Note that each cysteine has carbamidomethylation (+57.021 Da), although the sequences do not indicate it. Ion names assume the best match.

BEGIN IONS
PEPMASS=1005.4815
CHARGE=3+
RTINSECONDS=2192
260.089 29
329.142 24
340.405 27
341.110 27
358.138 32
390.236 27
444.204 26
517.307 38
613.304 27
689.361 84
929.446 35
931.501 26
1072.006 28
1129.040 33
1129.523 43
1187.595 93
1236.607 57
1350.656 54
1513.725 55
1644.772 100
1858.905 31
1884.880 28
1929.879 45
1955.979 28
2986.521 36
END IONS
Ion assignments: y4 517.307 | y6 +GD 689.361 | y11 1187.595 | y12 +Y 1350.656 | y13 +Y 1513.725 | y14 +M 1644.772 | y16++ +NV 929.446 | y19++ +DVA 1072.006 | y20++ +N 1129.040 | b4 358.138 | b18 1884.880 | b4-NH3 341.110 | GDS internal 260.089
Potential peptides:
  NAGDSVTLNDVANVMYYGEAQIGDNKQK, 0.90
Modifications: none; Elemental formula: C127H200N36O47S; Error: +4.6 ppm; Precursor neutral mass: 3013.423 Da; Termini: one end was not made by the enzyme; Stretches of unproven order: N1-D4, S5-L8, D10-A12, N13-V14, E19-I22, G23-D24, N25-K28

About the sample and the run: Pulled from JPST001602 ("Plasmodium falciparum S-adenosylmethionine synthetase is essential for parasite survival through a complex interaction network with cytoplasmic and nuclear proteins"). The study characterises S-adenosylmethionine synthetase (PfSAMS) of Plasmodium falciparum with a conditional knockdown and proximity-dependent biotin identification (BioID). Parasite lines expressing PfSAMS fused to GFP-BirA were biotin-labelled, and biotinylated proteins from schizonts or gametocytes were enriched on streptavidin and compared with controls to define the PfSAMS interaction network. Recorded for this sample: organism: Plasmodium falciparum; strain: NF54; extract: streptavidin pull-down of biotinylated proteins; method: nanoLC-MS/MS Orbitrap Exploris 480 DDA positive mode. Proteolysis was carried out with trypsin. Fragmented by HCD.